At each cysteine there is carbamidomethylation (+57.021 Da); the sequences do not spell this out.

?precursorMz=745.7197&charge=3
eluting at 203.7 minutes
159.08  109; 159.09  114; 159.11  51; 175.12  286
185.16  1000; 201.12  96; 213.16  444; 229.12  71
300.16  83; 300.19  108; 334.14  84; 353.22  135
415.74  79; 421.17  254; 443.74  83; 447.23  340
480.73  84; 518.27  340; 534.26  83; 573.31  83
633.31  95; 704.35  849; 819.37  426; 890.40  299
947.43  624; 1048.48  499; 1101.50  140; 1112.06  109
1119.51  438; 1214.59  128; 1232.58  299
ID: IVSAFDIASVLATGADWANSAR
Reliability: very high
Runners-up: -
Theoretical neutral mass: 2234.1331 Da | Matched intensity: 93% | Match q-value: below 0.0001 | Protein's organism: Pseudomonas aeruginosa
Ion assignments:
  175.12 y1
  447.23 y4
  518.27 y5
  704.35 y6
  819.37 y7
  890.40 y8
  947.43 y9
  1048.48 y10
  1119.51 y11
  1232.58 y12
  213.16 b2
  300.19 b3
  633.31 b6
  1101.50 y11-H2O
  1214.59 y12-H2O
  353.22 b4-H2O
  185.16 a2
  159.08 internal-SA
  201.12 internal-DI-CO
  229.12 internal-DI
  300.16 internal-DIA
  334.14 internal-AFD
  421.17 internal-SAFD
  159.09 imm W

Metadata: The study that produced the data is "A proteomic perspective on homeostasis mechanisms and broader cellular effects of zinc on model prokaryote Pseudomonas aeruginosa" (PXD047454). Sampled organism(s): Pseudomonas aeruginosa PAO1. Conditions of this sample: material: cells; medium: M9 minimal medium; time: 16 h (mid-log phase). Enzymatic digestion was performed using trypsin. What were the spectra measured on? Q Exactive.